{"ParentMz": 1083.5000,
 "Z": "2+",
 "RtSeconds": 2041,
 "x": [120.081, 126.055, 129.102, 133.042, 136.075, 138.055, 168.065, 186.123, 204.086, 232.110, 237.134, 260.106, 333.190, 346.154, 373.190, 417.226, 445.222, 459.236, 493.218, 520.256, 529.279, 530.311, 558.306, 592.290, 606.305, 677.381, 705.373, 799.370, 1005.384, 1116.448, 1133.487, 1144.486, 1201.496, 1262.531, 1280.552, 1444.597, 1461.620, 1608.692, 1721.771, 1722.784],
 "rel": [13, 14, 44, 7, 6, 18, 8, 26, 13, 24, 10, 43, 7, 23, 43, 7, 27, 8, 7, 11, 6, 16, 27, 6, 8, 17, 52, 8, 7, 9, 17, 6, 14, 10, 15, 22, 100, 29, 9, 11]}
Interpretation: GKC(+57.02)VLFPYGGC(+57.02)QGNGNKFY 90%
Modified residues: carbamidomethylation on C3 and carbamidomethylation on C11 | Error: +1.5 ppm | Bond coverage: 8 of 18 | Residues the ladder does not order: G1-K2, P7-Y8, G10-Q12, G13-Y19
Annotated peaks: imm. F at 120.081; imm. C(cam) at 133.042; imm. Y at 136.075; b2 at 186.123; int C(+57.02)V-CO at 232.110; int C(+57.02)V at 260.106; b3 at 346.154; int C(+57.02)VL at 373.190; a4 at 417.226; b4 at 445.222; int C(+57.02)VLF at 520.256; a5 at 530.311; b5 at 558.306; a6 at 677.381; b6 at 705.373; y7 at 799.370; y10 at 1144.486; y11 at 1201.496; y13-NH3 at 1444.597; y13 at 1461.620; y14 at 1608.692; y15 at 1721.771; y15 isotope at 1722.784

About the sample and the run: Sample source (organism): Homo sapiens. Experimental condition: material: urine; clinical group: healthy; extract: protein fraction (ultrafiltration retentate, digested); fraction: fraction 7-9; method: LC-MS/MS, Q Exactive. Fragmented using HCD.